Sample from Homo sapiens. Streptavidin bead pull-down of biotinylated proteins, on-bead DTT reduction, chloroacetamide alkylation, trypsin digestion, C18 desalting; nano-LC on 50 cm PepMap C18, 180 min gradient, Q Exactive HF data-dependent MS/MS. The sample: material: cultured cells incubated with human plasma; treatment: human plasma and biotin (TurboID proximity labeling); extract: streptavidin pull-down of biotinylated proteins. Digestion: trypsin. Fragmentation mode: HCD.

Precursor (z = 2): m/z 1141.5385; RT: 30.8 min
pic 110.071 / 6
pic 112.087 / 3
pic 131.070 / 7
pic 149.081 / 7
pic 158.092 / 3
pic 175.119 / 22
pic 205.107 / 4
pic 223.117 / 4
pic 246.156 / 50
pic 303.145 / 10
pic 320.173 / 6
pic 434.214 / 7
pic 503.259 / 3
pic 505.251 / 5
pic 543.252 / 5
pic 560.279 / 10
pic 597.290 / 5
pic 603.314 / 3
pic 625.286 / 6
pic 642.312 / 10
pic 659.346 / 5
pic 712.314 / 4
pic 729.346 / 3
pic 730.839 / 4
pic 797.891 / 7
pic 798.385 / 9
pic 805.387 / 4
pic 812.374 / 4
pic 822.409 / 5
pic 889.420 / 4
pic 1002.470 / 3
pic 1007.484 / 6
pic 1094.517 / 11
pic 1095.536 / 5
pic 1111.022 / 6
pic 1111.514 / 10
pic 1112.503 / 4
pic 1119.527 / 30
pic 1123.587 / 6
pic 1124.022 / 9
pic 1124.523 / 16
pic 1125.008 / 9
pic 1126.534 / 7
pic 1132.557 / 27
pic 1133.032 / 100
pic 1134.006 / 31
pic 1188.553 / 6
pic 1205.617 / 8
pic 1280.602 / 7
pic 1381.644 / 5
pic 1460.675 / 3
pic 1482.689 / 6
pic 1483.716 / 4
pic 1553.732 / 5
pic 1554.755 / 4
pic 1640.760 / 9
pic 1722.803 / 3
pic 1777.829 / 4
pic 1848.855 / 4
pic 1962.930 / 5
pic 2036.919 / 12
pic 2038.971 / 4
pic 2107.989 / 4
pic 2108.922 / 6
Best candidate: YRNAHSATTWSGQYVGGAEAR (0.99)
Mods: none | Protein's organism: Streptomyces avidinii | Measured neutral mass: 2281.062 Da | Residues the ladder does not order: Y1-R2, G12-Q13, G17-E19
Marked peaks:
| m/z | ion |
|---|---|
| 1133.032 | p-17^2 |
| 246.156 | y2 |
| 175.119 | y1 |
| 2036.919 | b19 |
| 1094.517 | y11 |
| 560.279 | y6 |
| 642.312 | b5 |
| 303.145 | b2-17 |
| 1640.760 | y16 |
| 1280.602 | y12 |
| 434.214 | b3 |
| 320.173 | b2 |
| 1007.484 | y10 |
| 110.071 | imm. H |
| 1482.689 | y14 |
| 625.286 | b5-17 |
| 1188.553 | b10 |
| 659.346 | y7 |
| 1381.644 | y13 |
| 1553.732 | y15 |
| 822.409 | y8 |
| 505.251 | b4 |
| 1962.930 | y19 |
| 543.252 | y6-17 |
| 730.839 | b13^2 |
| 712.314 | b6-17 |
| 889.420 | y17^2 |
| 1777.829 | y17 |
| 812.374 | b14^2 |
| 1848.855 | y18 |
| 2107.989 | b20 |
| 805.387 | y8-17 |
| 158.092 | y1-17 |
| 1722.803 | b15 |
| 1460.675 | b13 |
| 729.346 | b6 |
| 112.087 | imm. R-17 |
| 503.259 | y5 |
| 1002.470 | b9 |